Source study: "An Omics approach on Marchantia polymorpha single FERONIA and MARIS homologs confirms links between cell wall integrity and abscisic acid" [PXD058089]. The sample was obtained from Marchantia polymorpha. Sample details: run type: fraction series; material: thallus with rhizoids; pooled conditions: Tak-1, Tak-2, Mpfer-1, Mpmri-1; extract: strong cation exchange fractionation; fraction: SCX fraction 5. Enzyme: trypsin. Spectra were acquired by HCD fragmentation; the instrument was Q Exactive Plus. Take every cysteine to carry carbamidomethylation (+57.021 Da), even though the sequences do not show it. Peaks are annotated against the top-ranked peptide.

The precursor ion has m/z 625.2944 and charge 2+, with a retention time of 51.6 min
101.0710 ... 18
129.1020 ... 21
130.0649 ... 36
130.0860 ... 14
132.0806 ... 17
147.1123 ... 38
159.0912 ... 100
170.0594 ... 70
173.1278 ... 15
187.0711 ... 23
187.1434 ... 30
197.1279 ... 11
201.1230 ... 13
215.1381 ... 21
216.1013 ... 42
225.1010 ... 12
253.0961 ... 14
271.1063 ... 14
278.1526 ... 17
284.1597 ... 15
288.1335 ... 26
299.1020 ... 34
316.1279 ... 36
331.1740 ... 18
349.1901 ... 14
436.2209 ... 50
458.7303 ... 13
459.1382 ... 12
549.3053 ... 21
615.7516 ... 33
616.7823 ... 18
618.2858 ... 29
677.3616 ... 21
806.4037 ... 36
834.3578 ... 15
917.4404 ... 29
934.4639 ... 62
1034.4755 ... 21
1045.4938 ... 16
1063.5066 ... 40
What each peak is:
- 147.11: y1+ +K
- 278.15: y2+ +M
- 349.19: y3+ +A
- 436.22: y4+ +S
- 549.31: y5+ +I
- 677.36: y6+ +Q
- 806.40: y7+ +E
- 934.46: y8+ +Q
- 1063.51: y9+ +E
- 316.13: b2+ +WE
- 129.10: y1-H2O+
- 130.09: y1-NH3+
- 917.44: y8-NH3+
- 458.73: y8-H2O++
- 1045.49: y9-H2O+
- 288.13: a2+
- 616.78: parent-NH3++
- 173.13: int(IS-CO)
- 201.12: int(IS)
- 101.07: Imm-Q
- 159.09: Imm-W
Peptide: WEQEQISAMK
Reliability: highly likely, 90%
Other contenders: none close
Molecular formula: C54H84N14O18S; Mass error: -5.3 ppm; Intensity explained: 57%; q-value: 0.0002; Residues the ladder does not order: none